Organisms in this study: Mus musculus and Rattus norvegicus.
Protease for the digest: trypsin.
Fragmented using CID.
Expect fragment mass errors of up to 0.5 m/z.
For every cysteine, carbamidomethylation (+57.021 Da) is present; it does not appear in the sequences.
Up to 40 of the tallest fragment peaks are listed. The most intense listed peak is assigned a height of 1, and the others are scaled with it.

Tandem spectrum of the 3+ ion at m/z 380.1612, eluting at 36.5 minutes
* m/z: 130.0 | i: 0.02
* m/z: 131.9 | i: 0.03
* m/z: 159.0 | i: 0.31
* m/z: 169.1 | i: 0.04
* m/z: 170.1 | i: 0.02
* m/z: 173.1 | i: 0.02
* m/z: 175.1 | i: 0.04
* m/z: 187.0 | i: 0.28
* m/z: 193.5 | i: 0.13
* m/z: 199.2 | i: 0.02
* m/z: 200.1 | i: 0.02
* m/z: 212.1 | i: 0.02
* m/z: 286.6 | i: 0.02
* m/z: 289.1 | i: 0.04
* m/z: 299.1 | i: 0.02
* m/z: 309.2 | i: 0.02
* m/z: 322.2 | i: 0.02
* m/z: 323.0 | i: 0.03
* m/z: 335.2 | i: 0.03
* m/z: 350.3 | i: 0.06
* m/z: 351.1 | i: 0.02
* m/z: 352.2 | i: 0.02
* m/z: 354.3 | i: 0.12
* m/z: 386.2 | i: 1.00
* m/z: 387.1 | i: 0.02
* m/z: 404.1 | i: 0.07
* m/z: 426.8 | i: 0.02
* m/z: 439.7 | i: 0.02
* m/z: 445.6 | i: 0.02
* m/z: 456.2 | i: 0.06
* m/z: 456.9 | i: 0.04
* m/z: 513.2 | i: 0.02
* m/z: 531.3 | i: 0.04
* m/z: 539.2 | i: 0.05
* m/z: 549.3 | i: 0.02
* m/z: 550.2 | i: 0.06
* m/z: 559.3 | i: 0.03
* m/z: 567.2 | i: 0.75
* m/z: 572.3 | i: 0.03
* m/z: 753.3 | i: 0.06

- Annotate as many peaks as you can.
  175.1: y1 +R, 289.1: y2 +N, 386.2: y3 +P, 193.5: y3^2, 572.3: y4 +W, 286.6: y4^2, 404.1: b3 +CDQ, 567.2: b4 +Y, 753.3: b5 +W, 159.0: imm W

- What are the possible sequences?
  {"CDQYWPNR": 0.99}

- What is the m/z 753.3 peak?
  The ion b5 gives the peak at m/z 753.3; it corresponds to the first 5 residues (CDQYW), charge 1+.

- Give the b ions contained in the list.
  b3, b4 and b5.